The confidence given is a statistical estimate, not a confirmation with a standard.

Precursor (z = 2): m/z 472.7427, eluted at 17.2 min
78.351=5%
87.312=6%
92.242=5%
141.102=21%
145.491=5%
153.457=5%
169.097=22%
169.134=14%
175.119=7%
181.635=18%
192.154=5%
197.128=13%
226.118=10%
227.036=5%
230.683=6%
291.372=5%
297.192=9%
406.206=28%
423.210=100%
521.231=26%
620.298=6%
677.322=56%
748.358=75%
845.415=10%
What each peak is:
141.102 internal PA-CO
169.097 internal PA
169.134 a2
175.119 y1
197.128 b2
226.118 internal PAG
406.206 y4
423.210 y9++
521.231 y5
620.298 y6
677.322 y7
748.358 y8
845.415 y9
Hits: {"VPAGVDSGSR": 0.99}
Mods: none
Chemical formula: C38H65N13O15
Theoretical neutral mass: 943.4723 Da
Mass error: -1.5 ppm
Bond coverage: 7 of 9
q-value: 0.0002
Observed mass: 943.471 Da
Residues whose order the peaks leave open: S7-S9

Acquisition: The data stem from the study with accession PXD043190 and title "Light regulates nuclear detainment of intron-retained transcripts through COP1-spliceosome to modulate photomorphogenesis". The sample originates from Arabidopsis thaliana. The digestion used trypsin. MS instrument: Orbitrap Fusion | fragmentation: HCD.